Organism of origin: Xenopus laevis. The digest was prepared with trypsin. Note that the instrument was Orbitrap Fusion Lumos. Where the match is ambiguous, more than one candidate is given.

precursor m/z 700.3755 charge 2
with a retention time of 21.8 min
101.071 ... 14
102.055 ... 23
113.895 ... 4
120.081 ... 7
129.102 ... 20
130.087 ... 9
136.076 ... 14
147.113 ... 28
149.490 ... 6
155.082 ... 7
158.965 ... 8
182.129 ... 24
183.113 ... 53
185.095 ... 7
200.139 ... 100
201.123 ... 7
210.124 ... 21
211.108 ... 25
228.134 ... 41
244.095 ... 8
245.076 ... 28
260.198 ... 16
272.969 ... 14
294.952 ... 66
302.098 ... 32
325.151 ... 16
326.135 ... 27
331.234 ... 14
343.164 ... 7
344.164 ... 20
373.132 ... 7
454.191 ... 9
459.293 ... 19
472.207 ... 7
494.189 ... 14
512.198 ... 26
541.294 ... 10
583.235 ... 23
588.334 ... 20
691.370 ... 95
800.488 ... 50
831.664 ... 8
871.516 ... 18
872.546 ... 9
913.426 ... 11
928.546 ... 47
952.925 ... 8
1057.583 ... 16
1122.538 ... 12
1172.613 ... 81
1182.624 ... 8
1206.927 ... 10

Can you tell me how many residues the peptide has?
13 residues in total.

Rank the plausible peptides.
QVDEGAVLEQAIK
Posterior probability: 99%

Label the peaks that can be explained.
147.113 = y1; 260.198 = y2; 331.234 = y3; 459.293 = y4; 588.334 = y5; 800.488 = y7; 871.516 = y8; 928.546 = y9; 1057.583 = y10; 1172.613 = y11; 228.134 = b2; 343.164 = b3; 472.207 = b4; 129.102 = y1-H2O; 130.087 = y1-NH3; 210.124 = b2-H2O; 211.108 = b2-NH3; 325.151 = b3-H2O; 326.135 = b3-NH3; 454.191 = b4-H2O; 512.198 = b5-NH3; 583.235 = b6-NH3; 1122.538 = b11-H2O; 101.071 = a1; 200.139 = a2; 691.370 = precursor-H2O^2; 245.076 = internal DE; 302.098 = internal DEG; 102.055 = imm E

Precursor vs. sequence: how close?
That is an error of +0.7 ppm, since the calculated m/z is 700.3750.

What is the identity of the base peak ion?
Peak at m/z 200.139, assigned a2: the first 2 residues (QV), charge 1+, minus CO.

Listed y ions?
y1, y2, y3, y4, y5, y7, y8, y9, y10 and y11.